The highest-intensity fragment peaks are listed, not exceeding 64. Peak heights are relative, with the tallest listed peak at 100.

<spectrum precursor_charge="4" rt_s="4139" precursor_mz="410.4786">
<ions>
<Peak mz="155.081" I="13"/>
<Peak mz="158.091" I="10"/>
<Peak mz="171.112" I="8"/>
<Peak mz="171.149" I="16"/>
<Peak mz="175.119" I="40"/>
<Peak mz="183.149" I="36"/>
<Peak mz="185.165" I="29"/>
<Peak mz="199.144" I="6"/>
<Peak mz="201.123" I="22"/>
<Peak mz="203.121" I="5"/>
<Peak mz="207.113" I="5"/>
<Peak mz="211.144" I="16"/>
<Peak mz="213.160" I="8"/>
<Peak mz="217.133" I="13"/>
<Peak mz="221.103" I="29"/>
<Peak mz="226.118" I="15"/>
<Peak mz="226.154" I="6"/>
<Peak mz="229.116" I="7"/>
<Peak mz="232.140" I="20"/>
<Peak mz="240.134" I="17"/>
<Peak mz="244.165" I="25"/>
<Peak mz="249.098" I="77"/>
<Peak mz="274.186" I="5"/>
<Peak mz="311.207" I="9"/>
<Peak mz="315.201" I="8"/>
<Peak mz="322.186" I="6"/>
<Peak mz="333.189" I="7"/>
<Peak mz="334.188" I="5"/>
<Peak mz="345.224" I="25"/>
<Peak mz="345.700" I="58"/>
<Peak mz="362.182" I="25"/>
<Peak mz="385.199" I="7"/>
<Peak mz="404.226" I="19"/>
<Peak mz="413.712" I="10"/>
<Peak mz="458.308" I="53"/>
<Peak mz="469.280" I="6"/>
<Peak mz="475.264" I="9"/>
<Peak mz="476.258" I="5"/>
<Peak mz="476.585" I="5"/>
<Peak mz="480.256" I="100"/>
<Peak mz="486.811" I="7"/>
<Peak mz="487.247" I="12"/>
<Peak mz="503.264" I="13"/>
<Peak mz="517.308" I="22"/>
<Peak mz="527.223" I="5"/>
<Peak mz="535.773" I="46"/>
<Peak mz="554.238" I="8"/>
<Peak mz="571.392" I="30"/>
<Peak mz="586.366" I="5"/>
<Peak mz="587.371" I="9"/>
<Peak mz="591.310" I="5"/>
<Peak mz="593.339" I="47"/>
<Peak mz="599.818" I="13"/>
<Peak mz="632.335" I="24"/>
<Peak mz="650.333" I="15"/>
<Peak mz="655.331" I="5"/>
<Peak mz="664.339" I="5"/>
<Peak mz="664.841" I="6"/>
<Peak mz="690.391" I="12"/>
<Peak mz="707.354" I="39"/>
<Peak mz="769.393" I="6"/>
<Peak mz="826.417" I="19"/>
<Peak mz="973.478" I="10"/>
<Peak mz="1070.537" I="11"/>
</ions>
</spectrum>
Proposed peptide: IVVEKPFGHDLASAR
Confidence: 99%
PTMs: none | Elemental formula: C74H119N21O21 | Theoretical neutral mass: 1637.8889 Da | Protein: Glucose-6-phosphate 1-dehydrogenase (zwf-1, Q5LRS7) | Neutral mass: 1637.885 Da | Order taken from the database: I1-V2, S13-A14
Peak identities:
y1: 175.119
y3: 333.189
y4: 404.226
y5: 517.308
y6: 632.335
y7: 769.393
y7(2+): 385.199
y8: 826.417
y8(2+): 413.712
y9: 973.478
y9(2+): 487.247
y10: 1070.537
y10(2+): 535.773
y11(2+): 599.818
y12(2+): 664.339
y13(3+): 476.258
b2: 213.160
y1-NH3: 158.091
y11-NH3(2+): 591.310
y12-H2O(2+): 655.331
a2: 185.165
int. PFGHD: 554.238
y12(2+)+i: 664.841

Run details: The study covers Alteromonas macleodii and Ruegeria pomeroyi DSS-3. Recorded for this sample: strain: DSS-3; material: cells; medium: acetate. The protease used was trypsin. The instrument was Orbitrap Fusion.